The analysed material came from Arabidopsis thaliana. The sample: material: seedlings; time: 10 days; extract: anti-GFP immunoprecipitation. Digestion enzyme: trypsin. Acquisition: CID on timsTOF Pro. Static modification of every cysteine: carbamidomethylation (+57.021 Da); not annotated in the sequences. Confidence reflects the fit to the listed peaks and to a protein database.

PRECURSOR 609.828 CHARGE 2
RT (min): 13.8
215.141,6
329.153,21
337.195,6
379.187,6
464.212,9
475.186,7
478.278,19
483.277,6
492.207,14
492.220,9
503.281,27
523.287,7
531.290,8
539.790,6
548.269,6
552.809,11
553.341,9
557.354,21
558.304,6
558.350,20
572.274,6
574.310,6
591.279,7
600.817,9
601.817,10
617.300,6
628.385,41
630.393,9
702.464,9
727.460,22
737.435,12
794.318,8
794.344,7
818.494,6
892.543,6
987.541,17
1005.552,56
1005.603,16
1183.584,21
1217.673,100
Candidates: {"NVDYVAPNKAK": "90%"}
PTMs: none
Calculated mass: 1217.6404 Da
Matched intensity: 42%
Bonds covered: 6 of 10
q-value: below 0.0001
Measured neutral mass: 1217.641 Da
Order not shown by the fragments: P7-K11
Annotation: {"b3": 329.15, "b4-NH3": 475.19, "b4": 492.21, "y9++": 503.28, "y10++": 552.81, "y5": 557.35, "b5": 591.28, "prec-H2O++": 600.82, "y6": 628.39, "y7": 727.46, "y9-H2O": 987.54, "y9": 1005.55}